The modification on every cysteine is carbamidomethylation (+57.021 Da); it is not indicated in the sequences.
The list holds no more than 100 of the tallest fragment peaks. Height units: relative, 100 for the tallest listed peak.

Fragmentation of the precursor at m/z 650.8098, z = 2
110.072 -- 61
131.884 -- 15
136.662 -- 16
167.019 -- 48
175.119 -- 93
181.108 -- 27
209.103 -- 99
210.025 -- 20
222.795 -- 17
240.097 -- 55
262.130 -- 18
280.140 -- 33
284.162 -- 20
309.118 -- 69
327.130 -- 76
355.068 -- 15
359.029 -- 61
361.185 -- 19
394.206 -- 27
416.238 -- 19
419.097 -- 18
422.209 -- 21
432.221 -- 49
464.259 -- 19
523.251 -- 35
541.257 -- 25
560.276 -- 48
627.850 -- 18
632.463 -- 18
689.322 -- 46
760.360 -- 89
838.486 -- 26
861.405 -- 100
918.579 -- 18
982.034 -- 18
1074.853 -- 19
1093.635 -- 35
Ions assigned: 175.119 (y1) | 361.185 (y3) | 432.221 (y4) | 560.276 (y5) | 689.322 (y6) | 760.360 (y7) | 861.405 (y8) | 240.097 (b2) | 327.130 (b3) | 541.257 (b5) | 309.118 (b3-H2O) | 422.209 (b4-H2O) | 523.251 (b5-H2O)
Plausible peptides:
1) (pyro)-QQSLTAEQAADR (prob. 0.99)
Modifications: cyclisation to pyroglutamate on the N-terminus | Formula: C52H85N17O22 | Calculated mass: 1299.6055 Da | Matched intensity: 52% | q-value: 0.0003 | Protein: Malic enzyme (CHLRE_06g268750v5, A0A2K3DN65) | Residues: 385-396 | Species: Chlamydomonas reinhardtii | Residues the ladder does not order: Q1-Q2, A10-D11

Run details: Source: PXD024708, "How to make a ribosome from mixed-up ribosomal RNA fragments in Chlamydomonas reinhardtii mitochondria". The biological source of the sample is Chlamydomonas reinhardtii. Enzyme used for proteolysis: trypsin. Acquired on Q Exactive.